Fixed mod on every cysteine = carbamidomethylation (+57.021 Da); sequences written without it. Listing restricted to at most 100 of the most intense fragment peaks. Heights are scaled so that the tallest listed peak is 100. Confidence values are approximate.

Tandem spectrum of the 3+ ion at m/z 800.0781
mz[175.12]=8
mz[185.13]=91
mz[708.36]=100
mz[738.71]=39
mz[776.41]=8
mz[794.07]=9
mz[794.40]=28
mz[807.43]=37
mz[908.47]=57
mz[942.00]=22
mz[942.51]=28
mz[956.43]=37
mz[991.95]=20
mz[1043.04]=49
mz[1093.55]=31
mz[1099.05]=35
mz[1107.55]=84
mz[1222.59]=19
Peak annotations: y1 +R at 175.12; y6 at 708.36; y7 +V at 807.43; y8 +T at 908.47; y10 +GQ at 1093.55; y11 +E at 1222.59; y17 2+ at 942.00; y19 2+ +SD at 1043.04; y20 2+ +E at 1107.55; y20 3+ at 738.71; b2 +AI at 185.13; y20-NH3 2+ at 1099.05; prec-H2O 3+ at 794.07; prec-NH3 3+ at 794.40; y17 2+ iso1 at 942.51
Proposed peptide: AIESDGFKSLKEGQTVSFVAER
How sure: fairly high
Alternative assignments: none in contention
Chemical formula: C105H168N28O36; Precursor error: -2.1 ppm; Intensity explained: 91%; Backbone bonds with an ion: 9 of 21; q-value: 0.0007; Protein: Nucleic acid cold-shock chaperone (cspA-II, Q88K29); Location: 36-57; Taxon: Pseudomonas putida; Order not fixed by the main ion series: A1-I2, S4-D5, G6-K11, G13-Q14, S17-E21

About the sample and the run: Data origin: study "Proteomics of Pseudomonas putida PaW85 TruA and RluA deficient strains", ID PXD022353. The analysed material came from Pseudomonas putida KT2440. The sample: strain: PaW85 (KT2440 isogenic); material: whole cells; genotype: truA deletion; medium: M9 glucose + casamino acids; time: mid-log phase. Protease: trypsin. Instrument | LTQ Orbitrap XL.